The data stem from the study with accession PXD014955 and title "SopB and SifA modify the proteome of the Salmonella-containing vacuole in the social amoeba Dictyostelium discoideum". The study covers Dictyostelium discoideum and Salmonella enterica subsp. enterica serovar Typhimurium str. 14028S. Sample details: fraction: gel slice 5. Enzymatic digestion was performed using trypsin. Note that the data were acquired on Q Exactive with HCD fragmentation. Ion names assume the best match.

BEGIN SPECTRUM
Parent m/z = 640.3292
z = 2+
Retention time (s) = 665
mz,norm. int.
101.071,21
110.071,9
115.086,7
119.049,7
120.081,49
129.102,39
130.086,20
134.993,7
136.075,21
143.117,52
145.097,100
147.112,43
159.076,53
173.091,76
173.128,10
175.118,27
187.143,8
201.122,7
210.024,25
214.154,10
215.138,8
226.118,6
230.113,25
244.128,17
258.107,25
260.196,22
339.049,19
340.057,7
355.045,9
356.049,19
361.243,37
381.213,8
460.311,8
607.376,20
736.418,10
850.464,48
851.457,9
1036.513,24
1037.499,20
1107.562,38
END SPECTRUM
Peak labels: {"147.112": "y1+", "260.196": "y2+", "361.243": "y3+", "460.311": "y4+", "607.376": "y5+", "736.418": "y6+", "850.464": "y7+", "1036.513": "y8+", "1107.562": "y9+", "173.091": "b2+", "244.128": "b3+", "129.102": "y1-H2O+", "130.086": "y1-NH3+", "226.118": "b3-H2O+", "145.097": "a2+", "173.128": "VT-CO internal", "187.143": "TL-CO internal", "201.122": "VT internal", "215.138": "TL internal", "230.113": "AE(+57.02)-CO internal", "258.107": "AE(+57.02) internal", "120.081": "imm. F"}
Matches:
  TAAE(+57.02)NEFVTLK	0.90
Elemental formula: C56H90N14O20 | Precursor mass error: -1.4 ppm | Matched intensity: 66% | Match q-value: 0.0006 | Precursor neutral mass: 1278.644 Da | Order not shown by the fragments: T1-A2